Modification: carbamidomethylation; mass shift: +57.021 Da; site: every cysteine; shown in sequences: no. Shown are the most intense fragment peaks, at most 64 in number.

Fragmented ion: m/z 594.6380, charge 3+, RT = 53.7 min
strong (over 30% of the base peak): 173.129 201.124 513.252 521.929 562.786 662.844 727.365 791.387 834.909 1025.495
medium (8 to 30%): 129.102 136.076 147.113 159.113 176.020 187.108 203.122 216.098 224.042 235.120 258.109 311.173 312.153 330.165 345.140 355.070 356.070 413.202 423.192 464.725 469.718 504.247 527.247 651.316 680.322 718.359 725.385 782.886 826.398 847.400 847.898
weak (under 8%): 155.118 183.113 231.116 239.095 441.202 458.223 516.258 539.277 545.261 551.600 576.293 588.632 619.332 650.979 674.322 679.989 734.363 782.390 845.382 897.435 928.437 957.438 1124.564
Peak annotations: y4 at 576.293 | y6 +SA at 734.363 | y7 +G at 791.387 | y8 +H at 928.437 | y8++ at 464.725 | y9 +P at 1025.495 | y9++ at 513.252 | y10 +V at 1124.564 | y10++ at 562.786 | y11++ +I at 619.332 | y12++ +S at 662.844 | y13++ +E at 727.365 | y15++ +SQ at 834.909 | b2 +LS at 201.124 | b4 +QE at 458.223 | b5 +S at 545.261 | y9-H2O++ at 504.247 | y13-H2O++ at 718.359 | y14-H2O++ at 782.390 | y14-NH3++ at 782.886 | y15-NH3++ at 826.398 | b2-H2O at 183.113 | b3-H2O at 311.173 | b3-NH3 at 312.153 | b4-NH3 at 441.202 | b5-H2O at 527.247 | b10-NH3++ at 516.258 | a2 at 173.129 | precursor-H2O+++ at 588.632 | int(SQ) at 216.098 | int(PH) at 235.120 | int(QE) at 258.109 | int(ESI) at 330.165 | int(SQE) at 345.140
Ranking:
  LSQESIVPHGSAIQCR	99%
Mods: only the fixed ones | Formula: C74H124N24O25S | Precursor error: +1.8 ppm | Intensity explained: 68% | Bond coverage: 11 of 15 | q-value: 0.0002 | From protein: pyruvate carboxylase (WBGene00118450, A0A2A6BWF1) | Observed mass: 1780.892 Da | Residues whose order the peaks leave open: S11-A12, I13-R16

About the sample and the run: Organisms in this study: Caenorhabditis briggsae and Pristionchus pacificus. The study tests whether the nematode GTSF-1 binds the RNA-dependent RNA polymerase RRF-3, rather than PIWI, across nematode species, and maps the binding domain. Immunoprecipitation with mass spectrometry of GTSF-1 from gravid adult lysates of C. briggsae and P. pacificus was compared with rabbit IgG control pull-downs or gtsf-1 deletion animals, with 4 biological replicates. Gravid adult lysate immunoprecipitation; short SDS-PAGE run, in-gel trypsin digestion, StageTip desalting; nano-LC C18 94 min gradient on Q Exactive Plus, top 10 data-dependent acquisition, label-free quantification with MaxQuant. Recorded for this sample: material: whole animals (gravid adults); genotype: wild type; treatment: IgG control (rabbit IgG); time: adult; extract: immunoprecipitation. Enzyme used for proteolysis: trypsin. For these measurements the instrument was Q Exactive Plus and fragmentation was done by HCD.